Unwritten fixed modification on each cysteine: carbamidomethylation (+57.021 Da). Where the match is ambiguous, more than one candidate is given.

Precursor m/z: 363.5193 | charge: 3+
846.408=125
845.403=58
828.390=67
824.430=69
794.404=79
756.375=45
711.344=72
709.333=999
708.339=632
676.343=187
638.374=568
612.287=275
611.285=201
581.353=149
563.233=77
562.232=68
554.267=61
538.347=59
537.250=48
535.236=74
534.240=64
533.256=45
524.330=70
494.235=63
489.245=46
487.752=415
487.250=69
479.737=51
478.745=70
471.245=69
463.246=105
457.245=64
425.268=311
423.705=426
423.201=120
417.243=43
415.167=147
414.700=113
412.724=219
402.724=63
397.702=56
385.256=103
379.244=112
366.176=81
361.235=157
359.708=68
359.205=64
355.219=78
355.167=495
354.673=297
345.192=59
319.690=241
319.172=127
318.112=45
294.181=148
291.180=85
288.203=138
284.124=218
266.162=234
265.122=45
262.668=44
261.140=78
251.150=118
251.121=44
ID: YTDAGGVHLR
Est. probability: 99%
Also possible: none close
Modifications: none
Explained intensity: 18%
What each peak is: y2 288.20, y4 524.33, y4++ 262.67, y5 581.35, y5++ 291.18, y6 638.37, y6++ 319.69, y8 824.43, y8++ 412.72, y9++ 463.25, b2 265.12
Likely interfering peptide: IKHPGEMFK/3 at m/z 362.86, with y2 294.18, b3 379.24, y4 554.27, y5 611.29, y6 708.34, y7 845.40

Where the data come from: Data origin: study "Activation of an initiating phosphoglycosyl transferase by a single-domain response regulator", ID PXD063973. The sample is from Myxococcus xanthus DK 1622. The sample: strain: DK1622 background; material: cells. Digestion was done with trypsin. Mass spectrometer: Orbitrap Exploris 480. Fragmentation method: HCD.